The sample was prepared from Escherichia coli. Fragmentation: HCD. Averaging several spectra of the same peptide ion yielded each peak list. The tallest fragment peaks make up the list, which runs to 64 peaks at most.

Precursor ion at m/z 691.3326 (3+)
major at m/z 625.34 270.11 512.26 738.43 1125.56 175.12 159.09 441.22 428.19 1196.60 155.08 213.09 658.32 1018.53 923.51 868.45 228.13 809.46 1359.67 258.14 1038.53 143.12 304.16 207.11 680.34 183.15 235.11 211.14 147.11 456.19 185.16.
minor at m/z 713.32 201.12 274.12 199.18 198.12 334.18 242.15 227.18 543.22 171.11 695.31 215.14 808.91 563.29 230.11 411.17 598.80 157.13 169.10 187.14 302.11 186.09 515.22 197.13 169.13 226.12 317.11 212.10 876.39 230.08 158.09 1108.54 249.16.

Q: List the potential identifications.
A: GPDWSGIYASDNAILAHER
Certainty: firm

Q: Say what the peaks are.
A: 175.12 = y1 +R, 304.16 = y2 +E, 441.22 = y3 +H, 512.26 = y4 +A, 625.34 = y5 +L, 738.43 = y6 +I, 809.46 = y7 +A, 923.51 = y8 +N, 1038.53 = y9 +D, 1125.56 = y10 +S, 563.29 = y10 2+, 1196.60 = y11 +A, 598.80 = y11 2+, 1359.67 = y12 +Y, 680.34 = y12 2+, 808.91 = y15 2+ +SGI, 155.08 = b2 +GP, 270.11 = b3 +D, 456.19 = b4 +W, 543.22 = b5 +S, 713.32 = b7 +GI, 876.39 = b8 +Y, 158.09 = y1-NH3, 1108.54 = y10-NH3, 695.31 = b7-H2O, 428.19 = a4, 515.22 = a5, 143.12 = internal-GI-CO, 171.11 = internal-GI, 186.09 = internal-NA, 199.18 = internal-IL-CO, 207.11 = internal-YA-CO, 213.09 = internal-PD, 227.18 = internal-IL, 230.08 = internal-DN, 235.11 = internal-YA, 258.14 = internal-SGI, 274.12 = internal-WS, 302.11 = internal-DW, 317.11 = internal-SDN, 334.18 = internal-GIY, 159.09 = imm(W)

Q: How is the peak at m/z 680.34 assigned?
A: m/z 680.34 is due to y12 2+, that is, the last 12 residues (YASDNAILAHER), charge 2+.

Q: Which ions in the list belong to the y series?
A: y1, y2, y3, y4, y5, y6, y7, y8, y9, y10, y11, y12 and y15.

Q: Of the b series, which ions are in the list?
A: b2, b3, b4, b5, b7 and b8.